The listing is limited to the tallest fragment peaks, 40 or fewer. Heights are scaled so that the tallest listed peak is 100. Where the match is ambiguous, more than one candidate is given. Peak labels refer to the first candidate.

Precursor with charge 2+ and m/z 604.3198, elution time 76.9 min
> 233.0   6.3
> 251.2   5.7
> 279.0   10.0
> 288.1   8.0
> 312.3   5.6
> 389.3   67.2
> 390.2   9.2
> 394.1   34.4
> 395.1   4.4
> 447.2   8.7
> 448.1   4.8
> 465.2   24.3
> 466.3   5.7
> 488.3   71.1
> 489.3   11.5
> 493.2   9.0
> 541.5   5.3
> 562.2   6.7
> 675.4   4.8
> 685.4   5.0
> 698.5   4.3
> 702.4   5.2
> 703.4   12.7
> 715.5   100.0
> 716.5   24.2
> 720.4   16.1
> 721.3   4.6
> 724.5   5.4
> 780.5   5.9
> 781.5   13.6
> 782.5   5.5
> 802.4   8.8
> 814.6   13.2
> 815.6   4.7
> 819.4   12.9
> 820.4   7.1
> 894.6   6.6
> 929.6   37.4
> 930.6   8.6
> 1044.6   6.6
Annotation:
y2 288.1
y3 389.3
y4 488.3
y6 715.5
y7 814.6
y8 929.6
y9 1044.6
b2 279.0
b3 394.1
b4 493.2
b6 720.4
b7 819.4
y6-NH3 698.5
b6-H2O 702.4
b6-NH3 703.4
b7-NH3 802.4
a2 251.2
a4 465.2
y3 isotope 390.2
b3 isotope 395.1
y4 isotope 489.3
y6 isotope 716.5
b6 isotope 721.3
y7 isotope 815.6
b7 isotope 820.4
y8 isotope 930.6
Likeliest peptide: YDDVNLVTIR
How sure: high, 99%
Mods: none
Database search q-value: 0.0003
Residues whose order the peaks leave open: N5-L6, I9-R10

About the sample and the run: Species listed for the study: Triticum aestivum and [Pennisetum] glaucum subsp. monodii. SDS/phenol protein extraction, SDS-PAGE pre-fractionation, in-gel trypsin digestion; 1 µg peptides on EASY-Spray C18 50 cm column, 90 min gradient, nESI-MS/MS on LTQ Orbitrap Elite, top-20 CID data-dependent acquisition; NSAF label-free quantification. Digestion of the proteins employed trypsin. The instrument in this experiment was LTQ Orbitrap Elite; ions were fragmented by CID. Fragments were measured at unit resolution, so match them within 0.5 m/z.